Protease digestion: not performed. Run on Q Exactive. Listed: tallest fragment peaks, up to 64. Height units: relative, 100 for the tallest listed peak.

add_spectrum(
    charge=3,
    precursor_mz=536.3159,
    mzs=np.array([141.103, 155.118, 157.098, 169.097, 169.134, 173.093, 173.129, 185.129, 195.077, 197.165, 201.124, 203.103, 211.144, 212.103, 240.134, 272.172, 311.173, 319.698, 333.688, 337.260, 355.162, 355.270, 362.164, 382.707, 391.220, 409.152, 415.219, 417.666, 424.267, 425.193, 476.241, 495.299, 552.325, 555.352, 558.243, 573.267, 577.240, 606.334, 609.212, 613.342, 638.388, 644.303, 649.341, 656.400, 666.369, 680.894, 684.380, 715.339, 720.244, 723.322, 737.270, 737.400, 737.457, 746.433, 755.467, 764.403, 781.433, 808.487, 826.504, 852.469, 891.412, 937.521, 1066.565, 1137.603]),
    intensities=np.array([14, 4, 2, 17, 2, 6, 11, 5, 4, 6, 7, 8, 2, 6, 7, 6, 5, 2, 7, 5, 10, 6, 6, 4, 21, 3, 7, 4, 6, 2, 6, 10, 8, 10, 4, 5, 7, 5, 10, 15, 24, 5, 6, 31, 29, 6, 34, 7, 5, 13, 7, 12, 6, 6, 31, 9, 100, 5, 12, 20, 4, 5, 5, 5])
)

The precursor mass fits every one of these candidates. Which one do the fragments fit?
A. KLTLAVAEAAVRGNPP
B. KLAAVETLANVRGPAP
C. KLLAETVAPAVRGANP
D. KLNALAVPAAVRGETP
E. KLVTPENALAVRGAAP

Final answer: C, KLLAETVAPAVRGANP.

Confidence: high
Identified fragments: 141.103 internal AP-CO | 169.097 internal AP | 169.134 b3-H2O^2+ | 173.129 internal TV-CO | 185.129 internal LA | 201.124 internal TV | 212.103 y2-H2O | 240.134 internal APA | 319.698 b6-H2O^2+ | 337.260 b3-H2O | 355.270 b3 | 382.707 y8-NH3^2+ | 391.220 y8^2+ | 415.219 internal LAET | 424.267 internal PAVR | 552.325 internal PAVRGA | 555.352 b5 | 613.342 y6 | 638.388 b6-H2O | 656.400 b6 | 684.380 y7 | 737.457 b7-H2O | 746.433 b15^2+ | 755.467 b7 | 764.403 y8-NH3 | 781.433 y8 | 808.487 b8-H2O | 826.504 b8 | 852.469 y9